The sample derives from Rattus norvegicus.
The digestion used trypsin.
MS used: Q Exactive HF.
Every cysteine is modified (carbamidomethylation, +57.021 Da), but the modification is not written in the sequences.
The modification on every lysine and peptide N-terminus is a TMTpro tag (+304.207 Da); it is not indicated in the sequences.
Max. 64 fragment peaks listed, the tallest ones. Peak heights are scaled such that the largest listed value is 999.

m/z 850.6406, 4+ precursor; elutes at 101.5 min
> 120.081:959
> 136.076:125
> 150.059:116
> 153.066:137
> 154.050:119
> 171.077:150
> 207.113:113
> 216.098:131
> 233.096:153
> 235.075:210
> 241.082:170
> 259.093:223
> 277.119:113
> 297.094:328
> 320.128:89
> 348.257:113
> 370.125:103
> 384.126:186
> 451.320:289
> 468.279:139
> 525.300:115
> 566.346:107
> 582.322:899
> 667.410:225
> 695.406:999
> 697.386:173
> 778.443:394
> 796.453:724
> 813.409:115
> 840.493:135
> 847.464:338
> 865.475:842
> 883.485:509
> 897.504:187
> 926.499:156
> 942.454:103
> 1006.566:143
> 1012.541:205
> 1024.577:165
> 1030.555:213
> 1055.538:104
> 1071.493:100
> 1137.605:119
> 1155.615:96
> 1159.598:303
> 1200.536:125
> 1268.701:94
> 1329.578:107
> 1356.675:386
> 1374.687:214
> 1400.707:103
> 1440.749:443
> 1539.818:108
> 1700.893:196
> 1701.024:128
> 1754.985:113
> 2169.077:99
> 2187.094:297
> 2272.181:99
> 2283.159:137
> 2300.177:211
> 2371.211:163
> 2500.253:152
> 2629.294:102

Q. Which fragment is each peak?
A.
m/z 120.081: immonium F
m/z 136.076: immonium Y
m/z 150.059: y1
m/z 216.098: int. NT
m/z 233.096: y2-CH4SO
m/z 235.075: int. SM[Oxidation]
m/z 241.082: int. EE-H2O
m/z 259.093: int. EE
m/z 277.119: int. FE
m/z 297.094: y2
m/z 320.128: y3-CH4SO
m/z 384.126: y3
m/z 468.279: b1
m/z 525.300: b2
m/z 582.322: b3
m/z 667.410: a4
m/z 695.406: b4
m/z 778.443: b5-H2O
m/z 796.453: b5
m/z 865.475: b6-H2O
m/z 883.485: b6
m/z 1012.541: b7-H2O
m/z 1030.555: b7
m/z 1159.598: b8
m/z 1356.675: b10-H2O
m/z 1374.687: b10
m/z 2169.077: b17-H2O
m/z 2187.094: b17
m/z 2272.181: a18
m/z 2283.159: b18-NH3
m/z 2300.177: b18
m/z 2371.211: b19
m/z 2500.253: b20
m/z 2629.294: b21

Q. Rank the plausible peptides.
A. YGGITSFENTAIEVDREIAEEEEESM[Oxidation]M, probability 98%